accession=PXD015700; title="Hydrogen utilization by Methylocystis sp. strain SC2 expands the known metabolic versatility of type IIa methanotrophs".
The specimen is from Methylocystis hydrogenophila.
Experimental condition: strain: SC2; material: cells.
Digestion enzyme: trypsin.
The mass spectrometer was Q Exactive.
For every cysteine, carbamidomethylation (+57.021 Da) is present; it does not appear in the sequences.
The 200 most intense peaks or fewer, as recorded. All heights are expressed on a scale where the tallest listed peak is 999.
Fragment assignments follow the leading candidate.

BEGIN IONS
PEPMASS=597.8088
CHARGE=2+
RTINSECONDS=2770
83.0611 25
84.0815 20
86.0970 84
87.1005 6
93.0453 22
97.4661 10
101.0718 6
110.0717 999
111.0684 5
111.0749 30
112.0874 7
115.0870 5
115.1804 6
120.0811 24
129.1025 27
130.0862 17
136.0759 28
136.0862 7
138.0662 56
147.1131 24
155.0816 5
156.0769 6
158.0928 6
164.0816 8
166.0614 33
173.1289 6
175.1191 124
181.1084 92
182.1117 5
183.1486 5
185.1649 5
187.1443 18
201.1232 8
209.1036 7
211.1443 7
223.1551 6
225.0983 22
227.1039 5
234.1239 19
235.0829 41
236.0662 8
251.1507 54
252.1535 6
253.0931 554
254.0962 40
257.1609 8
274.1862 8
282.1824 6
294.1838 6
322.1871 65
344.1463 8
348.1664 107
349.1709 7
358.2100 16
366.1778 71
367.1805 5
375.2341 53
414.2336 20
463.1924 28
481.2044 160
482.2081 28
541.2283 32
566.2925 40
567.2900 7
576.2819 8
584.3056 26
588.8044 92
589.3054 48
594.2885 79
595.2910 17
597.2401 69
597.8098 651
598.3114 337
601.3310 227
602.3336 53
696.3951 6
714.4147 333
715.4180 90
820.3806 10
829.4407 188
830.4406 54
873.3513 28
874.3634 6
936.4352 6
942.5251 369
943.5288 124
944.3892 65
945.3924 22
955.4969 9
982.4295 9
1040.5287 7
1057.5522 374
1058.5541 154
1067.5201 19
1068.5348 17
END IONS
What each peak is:
110.07,imm(H)
597.81,precursor²⁺
253.09,b2
1057.55,y9
942.53,y8
598.31,precursor²⁺ M+1
714.41,y6
601.33,y5
829.44,y7
481.20,b4
1058.55,y9 M+1
943.53,y8 M+1
175.12,y1
348.17,b3-H2O
588.80,precursor-H2O²⁺
715.42,y6 M+1
86.10,imm(L/I)
594.29,b5
366.18,b3
830.44,y7 M+1
375.23,y3
602.33,y5 M+1
589.31,precursor-H2O²⁺ M+1
235.08,b2-H2O
254.10,b2 M+1
566.29,a5
111.07,imm(H) M+1
463.19,b4-H2O
482.21,b4 M+1
584.31,y5-NH3
225.10,a2
595.29,b5 M+1
358.21,y3-NH3
820.38,b7
201.12,internal-TV
274.19,y2
257.16,y2-NH3
576.28,b5-H2O
344.15,internal-DLD
112.09,imm(R-NH3)
1040.53,y9-NH3
211.14,internal-LP
349.17,b3-H2O M+1
158.09,y1-NH3
87.10,imm(L/I) M+1
173.13,internal-TV-CO
227.10,internal-PE
367.18,b3 M+1
183.15,internal-LP-CO
Rank 1: HDLDLPETVR
Confidence: very strong, 99%
Modifications: none | Chemical formula: C51H83N15O18 | Calculated mass: 1193.6041 Da | Precursor mass error: -0.8 ppm | Matched intensity: 86% | Cleavages seen: 8 of 9 | From protein: Flavoprotein (EHO51_11415, A0A3G8M7X4) | Observed mass: 1193.603 Da